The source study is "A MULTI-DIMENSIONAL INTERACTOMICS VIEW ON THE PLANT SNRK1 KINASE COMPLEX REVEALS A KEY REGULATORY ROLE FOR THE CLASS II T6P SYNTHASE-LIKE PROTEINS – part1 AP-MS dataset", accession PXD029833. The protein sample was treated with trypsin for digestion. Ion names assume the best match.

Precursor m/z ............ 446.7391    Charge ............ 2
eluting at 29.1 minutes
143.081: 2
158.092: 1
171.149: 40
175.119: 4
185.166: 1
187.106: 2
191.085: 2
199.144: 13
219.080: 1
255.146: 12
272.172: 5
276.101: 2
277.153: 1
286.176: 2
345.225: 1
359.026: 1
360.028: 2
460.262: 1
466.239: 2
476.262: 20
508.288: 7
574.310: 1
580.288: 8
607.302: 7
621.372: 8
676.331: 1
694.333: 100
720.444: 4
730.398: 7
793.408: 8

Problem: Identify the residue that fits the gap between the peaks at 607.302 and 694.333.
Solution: Observed difference: 87.031. Matching residue: serine (S). Residue mass: 87.032.

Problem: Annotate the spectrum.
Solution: 694.333 (y6); 171.149 (a2); 476.262 (y4); 199.144 (b2); 255.146 (y2-NH3); 793.408 (y7); 607.302 (y5); 272.172 (y2); 175.119 (y1); 276.101 (int SMG); 191.085 (int SM-CO); 187.106 (int VS); 286.176 (b3); 219.080 (int SM); 158.092 (y1-NH3)

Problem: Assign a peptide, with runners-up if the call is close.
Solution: VVSMGFPR
Estimated confidence: near certain, 99%
Lower-ranked matches: none

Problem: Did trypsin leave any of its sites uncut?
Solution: No missed cleavages.